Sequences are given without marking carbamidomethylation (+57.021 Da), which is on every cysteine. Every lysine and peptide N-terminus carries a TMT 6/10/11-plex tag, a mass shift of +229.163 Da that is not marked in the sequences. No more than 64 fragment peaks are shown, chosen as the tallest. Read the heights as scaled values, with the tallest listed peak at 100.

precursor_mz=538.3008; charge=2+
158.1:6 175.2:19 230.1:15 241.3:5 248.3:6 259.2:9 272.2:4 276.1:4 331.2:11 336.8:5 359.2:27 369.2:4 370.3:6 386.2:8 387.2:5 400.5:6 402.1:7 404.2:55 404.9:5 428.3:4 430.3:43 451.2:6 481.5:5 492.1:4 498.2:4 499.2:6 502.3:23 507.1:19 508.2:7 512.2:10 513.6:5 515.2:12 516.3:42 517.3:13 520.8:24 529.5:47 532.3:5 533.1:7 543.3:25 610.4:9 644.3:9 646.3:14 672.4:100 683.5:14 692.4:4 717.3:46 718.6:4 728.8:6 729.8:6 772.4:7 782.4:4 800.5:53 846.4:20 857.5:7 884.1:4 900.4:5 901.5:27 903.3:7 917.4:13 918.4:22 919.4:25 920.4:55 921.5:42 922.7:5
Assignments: y1-NH3 158.1 | y1 175.2 | y2-NH3 259.2 | y2 276.1 | a1 331.2 | b1 359.2 | y3-H2O 386.2 | a2 402.1 | y3 404.2 | b2 430.3 | a3 or y4-H2O 515.2 | p-H2O^2 529.5 | y4 533.1 | b3 543.3 | y5 646.3 | b4 672.4 | y6 717.3 | b5-H2O 782.4 | b5 800.5 | b6 901.5
Interpretation: EALEQTR
Posterior probability: 0.99
Alternatives: none
Elemental formula: C42[13C]4H79N12[15N]O16; Calculated mass: 1074.5872 Da; Error: -0.2 ppm; Intensity explained: 51%; Cleavages seen: 6 of 6; Measured neutral mass: 1074.587 Da; Residues whose order the peaks leave open: none

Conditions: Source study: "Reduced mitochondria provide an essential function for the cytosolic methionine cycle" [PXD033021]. The material is from Paratrimastix pyriformis. Recorded for this sample: material: cells; tmt channels: differential centrifugation subcellular fractions (LOPIT). Protease: trypsin. Instrument and fragmentation method: Orbitrap Fusion, CID. Low-resolution MS/MS; allow 0.5 m/z on fragment masses.